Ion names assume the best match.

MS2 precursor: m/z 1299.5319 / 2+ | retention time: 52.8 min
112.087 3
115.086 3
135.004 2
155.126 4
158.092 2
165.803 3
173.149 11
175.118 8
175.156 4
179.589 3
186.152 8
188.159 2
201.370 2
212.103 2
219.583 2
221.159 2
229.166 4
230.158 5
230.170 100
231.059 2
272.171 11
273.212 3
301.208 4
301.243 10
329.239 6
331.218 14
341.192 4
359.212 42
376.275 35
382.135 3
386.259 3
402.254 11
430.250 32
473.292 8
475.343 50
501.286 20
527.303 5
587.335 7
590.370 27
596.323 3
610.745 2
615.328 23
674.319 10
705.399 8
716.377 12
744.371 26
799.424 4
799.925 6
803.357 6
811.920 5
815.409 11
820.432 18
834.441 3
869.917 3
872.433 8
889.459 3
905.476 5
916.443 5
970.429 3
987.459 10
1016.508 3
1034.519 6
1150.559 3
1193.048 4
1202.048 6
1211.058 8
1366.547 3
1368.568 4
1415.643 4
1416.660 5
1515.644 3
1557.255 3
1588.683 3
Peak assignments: y1 +K(+229.16) 376.275, y2 +V 475.343, y3 +D 590.370, y4 +D 705.399, y5 +E 834.441, y6 +A 905.476, y7 +E 1034.519, b1 +(+229.16)-E 359.212, b2 +A 430.250, b3 +A 501.286, b4 +N 615.328, b5 +E 744.371, b6 +A 815.409, b7 +G 872.433, b8 +D 987.459, y7-H2O 1016.508, b8-NH3 970.429, a1 331.218, a2 402.254, a3 473.292, a4 587.335, a5 716.377, int. DD 231.059, tag ion 230.170
ID: (+229.16)-EAANEAGDS(+79.97)S(+79.97)QDEAEDDVK(+229.16) - 0.99
Elemental formula: C92[13C]8H160N24[15N]2O50P2 | Monoisotopic mass: 2597.0461 Da | Precursor mass error: +1.2 ppm | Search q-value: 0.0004 | Protein match: DNA-directed RNA polymerase III subunit RPC5 (POLR3E, Q9NVU0) | Position in protein: 153-171 | Measured neutral mass: 2597.049 Da

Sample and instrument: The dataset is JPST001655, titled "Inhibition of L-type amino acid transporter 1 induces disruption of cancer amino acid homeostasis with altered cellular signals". This sample is of Homo sapiens origin. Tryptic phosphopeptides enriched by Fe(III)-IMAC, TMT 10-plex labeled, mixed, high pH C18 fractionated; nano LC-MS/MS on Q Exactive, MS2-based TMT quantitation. Experimental condition: material: biliary tract cancer cells; strain: KKU-100; time: 15 min; extract: Fe(III)-IMAC phosphopeptide enrichment. Peptides were generated by digestion with trypsin. Source instrument: Q Exactive.